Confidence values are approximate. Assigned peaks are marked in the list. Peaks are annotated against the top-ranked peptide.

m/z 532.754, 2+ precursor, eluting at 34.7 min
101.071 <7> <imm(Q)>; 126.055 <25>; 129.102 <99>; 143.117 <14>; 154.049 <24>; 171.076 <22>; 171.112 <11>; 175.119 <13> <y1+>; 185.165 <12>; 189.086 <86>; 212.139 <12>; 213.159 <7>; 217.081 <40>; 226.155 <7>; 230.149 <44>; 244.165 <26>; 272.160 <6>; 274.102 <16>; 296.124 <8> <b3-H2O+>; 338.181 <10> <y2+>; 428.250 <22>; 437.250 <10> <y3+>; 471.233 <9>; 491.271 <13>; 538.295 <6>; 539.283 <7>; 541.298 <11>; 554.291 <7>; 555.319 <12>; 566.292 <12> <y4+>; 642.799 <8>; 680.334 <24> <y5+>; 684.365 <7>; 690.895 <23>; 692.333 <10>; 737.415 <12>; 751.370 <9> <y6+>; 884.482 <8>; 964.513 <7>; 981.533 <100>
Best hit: (pyro)-QTTANEVYR
Confidence in the match: highly likely
Mods: cyclisation to pyroglutamate on the N-terminus; Molecular formula: C45H69N13O17; Calculated monoisotopic mass: 1063.4934 Da; Share of listed intensity explained: 12%; Backbone bonds with an ion: 6 of 8; Order not shown by the fragments: Q1-T3
Likely also present: SEGITKPSLQQPSPK [z=3] - 217.081: b2+; 244.165: y2+; 274.102: b3+; 428.250: y4+; 684.365: y6+; 884.482: y8+; 981.533: y9+

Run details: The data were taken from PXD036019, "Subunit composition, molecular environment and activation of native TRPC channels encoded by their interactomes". Organisms in this study: Mus musculus and Rattus norvegicus. The protease here was trypsin.